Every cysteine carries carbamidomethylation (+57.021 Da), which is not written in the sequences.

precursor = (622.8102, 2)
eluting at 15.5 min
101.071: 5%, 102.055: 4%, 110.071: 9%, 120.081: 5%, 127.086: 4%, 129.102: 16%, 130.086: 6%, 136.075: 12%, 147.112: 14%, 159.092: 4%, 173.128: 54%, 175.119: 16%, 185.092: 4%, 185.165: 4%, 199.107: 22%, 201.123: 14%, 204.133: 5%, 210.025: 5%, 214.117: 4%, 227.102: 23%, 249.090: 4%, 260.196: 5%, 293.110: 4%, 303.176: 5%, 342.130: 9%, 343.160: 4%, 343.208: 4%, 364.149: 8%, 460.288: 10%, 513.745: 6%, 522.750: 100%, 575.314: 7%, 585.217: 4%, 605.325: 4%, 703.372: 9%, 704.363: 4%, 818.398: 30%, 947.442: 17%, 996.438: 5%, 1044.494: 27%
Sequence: SIPEDQDTAIR (99%)
Modified residues: none
Monoisotopic mass: 1243.6044 Da
Bonds covered: 7 of 10
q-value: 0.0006
Measured neutral mass: 1243.606 Da
Residues the ladder does not order: S1-I2, T8-I10
What each peak is:
101.07	Q immonium
102.06	E immonium
173.13	a2
175.12	y1
199.11	PE-28 internal
201.12	b2
227.10	PE internal
342.13	PED internal
460.29	y4
513.75	y9-18^2+
522.75	y9^2+
575.31	y5
585.22	PEDQD internal
703.37	y6
818.40	y7
947.44	y8
1044.49	y9

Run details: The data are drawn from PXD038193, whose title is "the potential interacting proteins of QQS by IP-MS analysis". organism=Arabidopsis thaliana. Sample conditions: material: anthers; time: flower stage 12-15; genotype: QQS overexpression (35S:QQS-Flag); extract: anti-FLAG immunoprecipitation. Proteins were subjected to digestion with trypsin. Recorded with HCD fragmentation (instrument: LTQ).